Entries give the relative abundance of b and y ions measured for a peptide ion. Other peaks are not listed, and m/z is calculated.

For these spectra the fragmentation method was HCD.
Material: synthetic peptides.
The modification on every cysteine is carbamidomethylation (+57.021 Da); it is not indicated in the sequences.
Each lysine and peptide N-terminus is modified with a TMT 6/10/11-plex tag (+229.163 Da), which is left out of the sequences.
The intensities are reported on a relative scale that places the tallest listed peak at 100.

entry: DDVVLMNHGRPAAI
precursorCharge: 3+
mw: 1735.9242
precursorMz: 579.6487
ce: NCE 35
mz_array: [132.102, 203.139, 345.197, 361.209, 371.229, 418.230, 460.224, 483.751, 540.293, 559.292, 577.297, 584.352, 658.361, 683.859, 721.410, 767.904, 771.445, 803.422, 835.453, 902.485, 966.494, 1016.528, 1079.578]
intensity_array: [10, 3, 5, 25, 5, 8, 39, 6, 6, 71, 3, 51, 100, 6, 35, 4, 56, 6, 38, 10, 19, 9, 6]
ann: ["y1", "y2", "b1", "y7++", "y4", "y8++", "b2", "y9++", "y10++", "b3", "b8++", "y6", "b4", "b10++", "y7", "b12++", "b5", "b13++", "y8", "b6", "y9", "b7", "y10"]

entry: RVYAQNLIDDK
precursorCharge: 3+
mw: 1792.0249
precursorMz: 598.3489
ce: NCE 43
mz_array: [193.639, 243.174, 324.705, 360.224, 376.276, 386.271, 424.253, 473.774, 481.274, 485.340, 491.303, 537.817, 606.330, 648.403, 651.872, 709.385, 719.414, 832.498, 847.499, 946.541, 961.542, 1074.626, 1145.636]
intensity_array: [12, 4, 7, 10, 85, 13, 63, 1, 100, 4, 51, 12, 69, 7, 4, 2, 36, 5, 15, 3, 26, 3, 1]
ann: ["b1++", "b2++", "b3++", "b4++", "y1", "b1", "b5++", "y6++", "b6++", "b2", "y2", "b7++", "y3", "b3", "b9++", "b10++", "y4", "y5", "b5", "y6", "b6", "b7", "y8"]

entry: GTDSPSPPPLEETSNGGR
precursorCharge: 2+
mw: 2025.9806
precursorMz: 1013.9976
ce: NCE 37
mz_array: [175.119, 232.140, 287.192, 289.162, 388.239, 403.205, 490.237, 503.266, 578.783, 590.298, 591.284, 627.310, 687.351, 720.327, 774.383, 849.370, 871.436, 968.489, 1059.506, 1156.559, 1253.612, 1307.668, 1340.644, 1437.697, 1524.729]
intensity_array: [6, 2, 7, 3, 6, 3, 3, 100, 7, 33, 19, 4, 5, 12, 41, 3, 2, 2, 8, 14, 25, 2, 4, 14, 16]
ann: ["y1", "y2", "b1", "y3", "b2", "y4", "y5", "b3", "y11++", "b4", "y6", "y12++", "b5", "y7", "b6", "y8", "b7", "b8", "y10", "y11", "y12", "b11", "y13", "y14", "y15"]

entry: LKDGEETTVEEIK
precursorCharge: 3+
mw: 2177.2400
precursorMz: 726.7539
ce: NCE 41
mz_array: [343.254, 350.760, 376.276, 408.273, 489.360, 501.305, 565.827, 616.350, 618.402, 666.874, 716.408, 747.445, 780.930, 815.539, 845.451, 846.513, 947.561, 1001.603, 1048.609, 1130.646]
intensity_array: [20, 5, 100, 83, 38, 28, 41, 31, 38, 32, 18, 54, 20, 8, 14, 18, 6, 8, 6, 5]
ann: ["b1", "b2++", "y1", "b3++", "y2", "b5++", "b6++", "b7++", "y3", "b8++", "b9++", "y4", "b10++", "b3", "b11++", "y5", "y6", "b5", "y7", "b6"]

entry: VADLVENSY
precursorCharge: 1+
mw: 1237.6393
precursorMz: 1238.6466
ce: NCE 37
mz_array: [329.239, 400.276, 515.303, 628.387, 727.455, 856.498, 970.541]
intensity_array: [16, 8, 100, 34, 14, 8, 3]
ann: ["b1", "b2", "b3", "b4", "b5", "b6", "b7"]

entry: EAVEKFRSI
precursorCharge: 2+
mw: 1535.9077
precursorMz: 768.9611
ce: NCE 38
mz_array: [219.134, 359.213, 375.235, 430.250, 440.284, 508.313, 522.303, 529.318, 554.340, 581.847, 589.858, 658.361, 659.898, 703.414, 879.561, 1008.604, 1015.619, 1107.672, 1162.687, 1178.709]
intensity_array: [4, 100, 10, 63, 22, 14, 14, 35, 6, 16, 53, 45, 83, 32, 39, 23, 6, 29, 14, 70]
ann: ["y2", "b1", "y3", "b2", "y5++", "b5++", "y4", "b3", "y7++", "b6++", "y8++", "b4", "b7++", "b8++", "y5", "y6", "b5", "y7", "b6", "y8"]

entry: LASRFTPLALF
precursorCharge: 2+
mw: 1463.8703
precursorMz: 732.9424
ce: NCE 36
mz_array: [166.086, 279.170, 343.254, 402.750, 414.291, 453.274, 501.323, 501.800, 558.342, 560.344, 593.861, 650.403, 657.424, 661.392, 905.541, 1051.594, 1115.677, 1122.631, 1186.715, 1299.799]
intensity_array: [10, 14, 11, 2, 4, 8, 2, 3, 38, 4, 100, 53, 2, 1, 5, 2, 7, 8, 14, 1]
ann: ["y1", "y2", "b1", "b5++", "b2", "b6++", "b3", "b7++", "b8++", "y5", "b9++", "b10++", "b4", "y6", "b6", "y9", "b8", "y10", "b9", "b10"]

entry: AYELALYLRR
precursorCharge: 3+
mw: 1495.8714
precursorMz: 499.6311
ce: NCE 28
mz_array: [175.119, 222.656, 301.207, 304.187, 331.220, 360.729, 396.248, 444.304, 452.790, 464.271, 517.311, 593.313, 598.843, 607.367, 661.887, 706.397, 720.452, 777.434, 791.489, 890.518]
intensity_array: [74, 3, 5, 14, 8, 21, 12, 18, 100, 15, 3, 69, 9, 23, 83, 31, 9, 46, 5, 14]
ann: ["y1", "y3++", "b1", "y4++", "y2", "y5++", "y6++", "y3", "y7++", "b2", "y8++", "b3", "y9++", "y4", "b9++", "b4", "y5", "b5", "y6", "b6"]

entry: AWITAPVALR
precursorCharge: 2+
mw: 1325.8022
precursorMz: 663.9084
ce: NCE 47
mz_array: [175.119, 278.184, 288.203, 301.207, 359.240, 458.309, 487.287, 555.361, 600.371, 626.398, 701.418, 727.446, 772.456, 840.530, 869.508, 968.577, 1026.609]
intensity_array: [84, 1, 8, 100, 8, 3, 78, 21, 40, 13, 46, 16, 42, 11, 2, 2, 8]
ann: ["y1", "y5++", "y2", "b1", "y3", "y4", "b2", "y5", "b3", "y6", "b4", "y7", "b5", "y8", "b6", "b7", "y9"]

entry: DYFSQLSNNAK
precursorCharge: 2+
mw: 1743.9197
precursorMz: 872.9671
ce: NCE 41
mz_array: [345.197, 376.276, 447.313, 508.260, 561.356, 655.329, 742.361, 762.431, 870.419, 875.515, 983.504, 1090.605]
intensity_array: [74, 100, 23, 39, 18, 23, 15, 16, 25, 7, 6, 6]
ann: ["b1", "y1", "y2", "b2", "y3", "b3", "b4", "y5", "b5", "y6", "b6", "y8"]

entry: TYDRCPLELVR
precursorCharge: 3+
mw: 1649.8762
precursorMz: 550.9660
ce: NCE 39
mz_array: [175.119, 274.187, 331.218, 363.729, 383.208, 387.271, 463.224, 511.750, 516.314, 521.795, 568.292, 579.308, 609.308, 629.398, 632.813, 660.840, 689.355, 726.451, 738.890, 765.409, 886.482]
intensity_array: [100, 7, 15, 10, 51, 30, 26, 4, 32, 52, 21, 4, 44, 20, 96, 8, 31, 59, 14, 4, 19]
ann: ["y1", "y2", "b1", "y6++", "b4++", "y3", "b5++", "b6++", "y4", "y8++", "b7++", "y9++", "b3", "y5", "b8++", "y10++", "b9++", "y6", "b10++", "b4", "y7"]

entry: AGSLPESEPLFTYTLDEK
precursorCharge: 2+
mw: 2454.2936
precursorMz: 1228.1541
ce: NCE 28
mz_array: [301.207, 358.229, 376.276, 445.261, 505.318, 558.345, 620.345, 733.429, 784.440, 834.477, 871.472, 949.485, 997.540, 1000.515, 1098.588, 1210.652, 1245.656, 1357.720, 1358.740, 1455.793, 1671.868, 1897.963, 1950.990]
intensity_array: [9, 7, 22, 22, 66, 100, 15, 9, 22, 13, 8, 15, 10, 61, 14, 12, 12, 9, 8, 49, 7, 20, 8]
ann: ["b1", "b2", "y1", "b3", "y2", "b4", "y3", "y4", "b6", "y5", "b7", "y14++", "y6", "b8", "y7", "b10", "y8", "b11", "y9", "y10", "y12", "y14", "b16"]